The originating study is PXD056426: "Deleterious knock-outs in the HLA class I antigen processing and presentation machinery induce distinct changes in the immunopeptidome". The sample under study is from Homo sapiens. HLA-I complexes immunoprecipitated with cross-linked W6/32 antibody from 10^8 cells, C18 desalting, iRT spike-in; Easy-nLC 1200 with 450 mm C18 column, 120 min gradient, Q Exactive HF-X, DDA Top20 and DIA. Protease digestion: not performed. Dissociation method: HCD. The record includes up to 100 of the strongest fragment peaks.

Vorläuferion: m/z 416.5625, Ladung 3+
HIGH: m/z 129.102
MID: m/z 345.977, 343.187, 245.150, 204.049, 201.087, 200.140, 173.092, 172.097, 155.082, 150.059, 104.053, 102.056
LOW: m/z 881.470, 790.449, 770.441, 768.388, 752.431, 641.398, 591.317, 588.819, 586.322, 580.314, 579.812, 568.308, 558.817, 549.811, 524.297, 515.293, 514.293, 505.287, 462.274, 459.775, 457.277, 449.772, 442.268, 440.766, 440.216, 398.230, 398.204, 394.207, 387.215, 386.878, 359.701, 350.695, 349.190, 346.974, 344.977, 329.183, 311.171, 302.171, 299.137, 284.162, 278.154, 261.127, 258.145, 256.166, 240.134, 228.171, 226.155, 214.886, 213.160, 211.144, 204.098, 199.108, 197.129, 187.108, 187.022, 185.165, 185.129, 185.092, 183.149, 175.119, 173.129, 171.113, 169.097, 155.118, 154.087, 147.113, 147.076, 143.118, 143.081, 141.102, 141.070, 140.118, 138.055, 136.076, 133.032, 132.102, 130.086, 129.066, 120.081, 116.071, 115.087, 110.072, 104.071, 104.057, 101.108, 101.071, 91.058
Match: AEEKAKEIAKM, almost certain, 99%
Modified residues: none
Intensity explained: 29%
Bonds covered: 9 of 10
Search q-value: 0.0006
Order not fixed by the main ion series: A5-K6
Identified fragments:
| m/z | ion |
|---|---|
| 150.059 | y1 |
| 278.154 | y2 |
| 349.190 | y3 |
| 462.274 | y4 |
| 591.317 | y5 |
| 790.449 | y7 |
| 459.775 | y8^2 |
| 524.297 | y9^2 |
| 588.819 | y10^2 |
| 201.087 | b2 |
| 329.183 | b6^2 |
| 549.811 | b10^2 |
| 261.127 | y2-NH3 |
| 387.215 | y7-NH3^2 |
| 515.293 | y9-H2O^2 |
| 579.812 | y10-H2O^2 |
| 440.216 | b4-H2O |
| 768.388 | b7-H2O |
| 881.470 | b8-H2O |
| 173.092 | a2 |
| 442.268 | AKEI internal |
| 457.277 | EKAK internal |
| 101.108 | Imm-K |
| 102.056 | Imm-E |
| 104.053 | Imm-M |
| 580.314 | y10-H2O^2+i |